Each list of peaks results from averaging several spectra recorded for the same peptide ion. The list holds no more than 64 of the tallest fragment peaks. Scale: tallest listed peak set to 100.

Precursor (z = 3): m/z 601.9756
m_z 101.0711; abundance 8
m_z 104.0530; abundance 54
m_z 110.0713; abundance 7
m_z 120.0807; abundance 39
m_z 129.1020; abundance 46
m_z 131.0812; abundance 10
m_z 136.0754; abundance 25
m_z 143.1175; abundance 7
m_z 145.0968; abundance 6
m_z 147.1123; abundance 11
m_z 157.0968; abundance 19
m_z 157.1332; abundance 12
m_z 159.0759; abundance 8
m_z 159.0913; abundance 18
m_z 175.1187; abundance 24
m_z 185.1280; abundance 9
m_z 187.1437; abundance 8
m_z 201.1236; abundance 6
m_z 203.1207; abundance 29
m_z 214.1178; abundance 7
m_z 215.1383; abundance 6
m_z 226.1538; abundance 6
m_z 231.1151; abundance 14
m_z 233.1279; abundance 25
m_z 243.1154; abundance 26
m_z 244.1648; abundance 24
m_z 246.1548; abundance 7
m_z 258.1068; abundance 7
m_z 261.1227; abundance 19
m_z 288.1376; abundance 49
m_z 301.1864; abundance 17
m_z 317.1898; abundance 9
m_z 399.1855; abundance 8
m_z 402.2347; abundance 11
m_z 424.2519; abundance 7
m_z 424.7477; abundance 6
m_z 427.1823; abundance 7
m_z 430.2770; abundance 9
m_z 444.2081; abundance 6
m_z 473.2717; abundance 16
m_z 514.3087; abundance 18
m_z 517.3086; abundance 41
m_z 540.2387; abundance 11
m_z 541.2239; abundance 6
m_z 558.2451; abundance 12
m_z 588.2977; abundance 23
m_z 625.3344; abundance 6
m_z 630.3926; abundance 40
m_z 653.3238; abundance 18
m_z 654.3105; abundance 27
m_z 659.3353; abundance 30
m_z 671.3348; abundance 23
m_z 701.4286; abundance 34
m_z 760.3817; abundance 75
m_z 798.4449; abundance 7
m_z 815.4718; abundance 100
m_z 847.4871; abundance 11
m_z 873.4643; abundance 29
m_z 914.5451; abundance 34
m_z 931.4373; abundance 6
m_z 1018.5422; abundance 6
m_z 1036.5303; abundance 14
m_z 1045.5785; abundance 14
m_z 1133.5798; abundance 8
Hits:
#1 QTDVNLPYITADATGPK (confidence 99%)
Modified residues: none; Elemental formula: C79H126N20O28; Calculated mass: 1802.9050 Da; Share of listed intensity explained: 38%; Cleavages seen: 13 of 16; Protein match: Chaperone protein DnaK (dnaK, P0A6Y8); Residues: 278-294; Protein's organism: Escherichia coli
Peak annotations: 101.0711 [a1] | 129.1020 [y1-H2O] | 136.0754 [Imm-Y] | 147.1123 [y1] | 226.1538 [y2-H2O] | 244.1648 [y2] | 258.1068 [ADA internal] | 301.1864 [y3] | 402.2347 [y4] | 424.2519 [VNLP internal] | 427.1823 [b4-NH3] | 444.2081 [b4] | 473.2717 [y5] | 540.2387 [b5-H2O] | 541.2239 [b5-NH3] | 558.2451 [b5] | 588.2977 [y6] | 653.3238 [b6-H2O] | 654.3105 [b6-NH3] | 659.3353 [y7] | 671.3348 [b6] | 760.3817 [y8] | 873.4643 [y9] | 1036.5303 [y10] | 1133.5798 [y11]

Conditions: Organism: Escherichia coli. Fragmentation by HCD.